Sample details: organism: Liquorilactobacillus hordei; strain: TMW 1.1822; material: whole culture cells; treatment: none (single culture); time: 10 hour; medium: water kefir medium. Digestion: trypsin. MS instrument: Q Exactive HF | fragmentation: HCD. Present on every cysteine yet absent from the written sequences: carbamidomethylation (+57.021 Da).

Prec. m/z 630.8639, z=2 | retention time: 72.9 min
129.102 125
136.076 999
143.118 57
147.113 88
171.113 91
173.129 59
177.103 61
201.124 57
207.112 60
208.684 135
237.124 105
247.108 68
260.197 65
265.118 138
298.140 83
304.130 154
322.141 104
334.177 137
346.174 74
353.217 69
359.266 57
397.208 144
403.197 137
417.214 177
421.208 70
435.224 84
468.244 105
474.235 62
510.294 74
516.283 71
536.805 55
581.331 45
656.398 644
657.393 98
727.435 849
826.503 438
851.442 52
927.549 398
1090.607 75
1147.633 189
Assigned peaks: 147.113 [y1] | 260.197 [y2] | 359.266 [y3] | 656.398 [y6] | 727.435 [y7] | 826.503 [y8] | 927.549 [y9] | 1090.607 [y10] | 1147.633 [y11] | 171.113 [b2] | 334.177 [b3] | 435.224 [b4] | 129.102 [y1-18] | 536.805 [y10-18(2+)] | 417.214 [b4-18] | 516.283 [b5-18] | 143.118 [a2] | 173.129 [internal TV-28] | 201.124 [internal TV] | 237.124 [internal YT-28] | 247.108 [internal YT-18] | 265.118 [internal YT] | 298.140 [internal PAE] | 304.130 [internal GYT-18] | 322.141 [internal GYT] | 397.208 [internal PAEV] | 421.208 [internal GYTV] | 510.294 [internal PAEVI] | 136.076 [imm. Y]
Peptide call: IGYTVAPAEVIK
Estimated probability: 0.99
Mods: none
Monoisotopic mass: 1259.7125 Da
Intensity explained: 86%
Cleavages seen: 9 of 11
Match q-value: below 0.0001
Protein: Aminotransferase (BSQ49_04805, A0A3Q8C990)
Protein positions: 245-256
Protein's organism: Liquorilactobacillus hordei
Observed mass: 1259.713 Da
Residues the ladder does not order: P7-E9